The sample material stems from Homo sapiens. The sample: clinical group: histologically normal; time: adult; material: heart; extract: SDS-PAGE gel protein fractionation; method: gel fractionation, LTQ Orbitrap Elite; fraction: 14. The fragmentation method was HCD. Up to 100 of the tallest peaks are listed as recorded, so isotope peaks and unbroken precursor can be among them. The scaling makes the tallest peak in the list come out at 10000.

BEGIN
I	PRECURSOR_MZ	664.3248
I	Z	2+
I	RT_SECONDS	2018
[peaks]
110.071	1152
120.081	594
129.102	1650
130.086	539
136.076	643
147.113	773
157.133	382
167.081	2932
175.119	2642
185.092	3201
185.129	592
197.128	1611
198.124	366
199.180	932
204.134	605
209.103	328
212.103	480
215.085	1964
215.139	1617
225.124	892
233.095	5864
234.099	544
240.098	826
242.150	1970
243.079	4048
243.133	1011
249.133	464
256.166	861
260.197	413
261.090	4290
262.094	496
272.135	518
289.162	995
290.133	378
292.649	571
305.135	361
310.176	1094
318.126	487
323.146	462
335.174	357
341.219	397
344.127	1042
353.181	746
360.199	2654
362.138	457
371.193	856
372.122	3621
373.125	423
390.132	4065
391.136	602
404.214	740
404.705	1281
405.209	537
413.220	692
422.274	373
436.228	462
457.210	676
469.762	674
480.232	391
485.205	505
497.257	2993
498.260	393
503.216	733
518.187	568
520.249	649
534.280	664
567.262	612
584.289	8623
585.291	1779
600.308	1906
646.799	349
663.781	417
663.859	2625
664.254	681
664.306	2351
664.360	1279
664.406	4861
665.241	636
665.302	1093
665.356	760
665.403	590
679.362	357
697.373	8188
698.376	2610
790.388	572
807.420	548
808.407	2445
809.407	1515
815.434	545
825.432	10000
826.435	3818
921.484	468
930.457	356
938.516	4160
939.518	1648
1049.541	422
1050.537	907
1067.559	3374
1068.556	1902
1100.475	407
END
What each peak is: 825.43 = y7 | 584.29 = y5 | 697.37 = y6 | 233.10 = a2 | 261.09 = b2 | 938.52 = y8 | 390.13 = b3 | 243.08 = b2-H2O | 826.44 = y7 13C | 372.12 = b3-H2O | 1067.56 = y9 | 497.26 = y4 | 360.20 = y3 | 175.12 = y1 | 698.38 = y6 13C | 808.41 = y7-NH3 | 242.15 = IQ internal | 1068.56 = y9 13C | 585.29 = y5 13C | 939.52 = y8 13C | 215.14 = EI-CO internal | 809.41 = y7-NH3 13C | 404.71 = y7-NH3 2+ | 110.07 = Imm-H | 243.13 = EI internal | 289.16 = y2 | 1050.54 = y9-NH3 | 225.12 = EI-H2O internal | 371.19 = EIQ internal | 353.18 = EIQ-H2O internal | 404.21 = y7-H2O 2+ | 503.22 = b4 | 413.22 = y7 2+ | 469.76 = y8 2+ | 534.28 = y9 2+ | 520.25 = b9 2+ | 567.26 = y5-NH3 | 391.14 = b3 13C | 292.65 = y5 2+ | 807.42 = y7-H2O | 234.10 = a2 13C | 405.21 = y7-NH3 2+ 13C | 272.14 = y2-NH3 | 485.21 = b4-H2O | 262.09 = b2 13C | 921.48 = y8-NH3 | 323.15 = HAN internal | 362.14 = a3 | 373.13 = b3-H2O 13C | 1049.54 = y9-H2O | 498.26 = y4 13C | 480.23 = y4-NH3 | 679.36 = y6-H2O | 209.10 = HA internal
Possible sequences:
  EMEIQLSHANR: 0.99
Molecular formula: C54H90N18O19S
Theoretical neutral mass: 1326.6350 Da
Precursor error: +0.0 ppm
Bond coverage: 9 of 10
Residues whose order the peaks leave open: E1-M2